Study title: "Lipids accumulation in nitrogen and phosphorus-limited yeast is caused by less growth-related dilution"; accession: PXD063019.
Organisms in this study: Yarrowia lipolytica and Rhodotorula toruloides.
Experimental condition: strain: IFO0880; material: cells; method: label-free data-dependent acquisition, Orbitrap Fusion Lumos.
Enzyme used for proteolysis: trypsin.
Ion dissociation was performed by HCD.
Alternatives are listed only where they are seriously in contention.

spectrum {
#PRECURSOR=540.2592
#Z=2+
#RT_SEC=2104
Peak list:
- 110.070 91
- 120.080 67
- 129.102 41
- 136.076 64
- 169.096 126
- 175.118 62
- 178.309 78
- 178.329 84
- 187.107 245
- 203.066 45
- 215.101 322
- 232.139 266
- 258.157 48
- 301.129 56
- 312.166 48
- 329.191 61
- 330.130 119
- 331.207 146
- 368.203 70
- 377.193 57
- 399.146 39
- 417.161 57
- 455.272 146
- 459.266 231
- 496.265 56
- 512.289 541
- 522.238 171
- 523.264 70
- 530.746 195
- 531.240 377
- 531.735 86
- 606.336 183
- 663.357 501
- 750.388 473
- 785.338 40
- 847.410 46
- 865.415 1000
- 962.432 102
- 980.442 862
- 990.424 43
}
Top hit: VDDSGFQVGR
Conf.: 0.99
Molecular formula: C45H70N14O17
Calculated mass: 1078.5043 Da
Error: -0.5 ppm
Matched intensity: 65%
Bond coverage: 9 of 9
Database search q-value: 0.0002
Order not fixed by the main ion series: none
Annotated peaks:
| m/z | ion |
|---|---|
| 120.080 | imm. F |
| 175.118 | y1 |
| 187.107 | a2 |
| 203.066 | int. DS |
| 215.101 | b2 |
| 232.139 | y2 |
| 330.130 | b3 |
| 331.207 | y3 |
| 399.146 | b4-18 |
| 417.161 | b4 |
| 459.266 | y4 |
| 606.336 | y5 |
| 663.357 | y6 |
| 750.388 | y7 |
| 847.410 | y8-18 |
| 865.415 | y8 |
| 962.432 | y9-18 |
| 980.442 | y9 |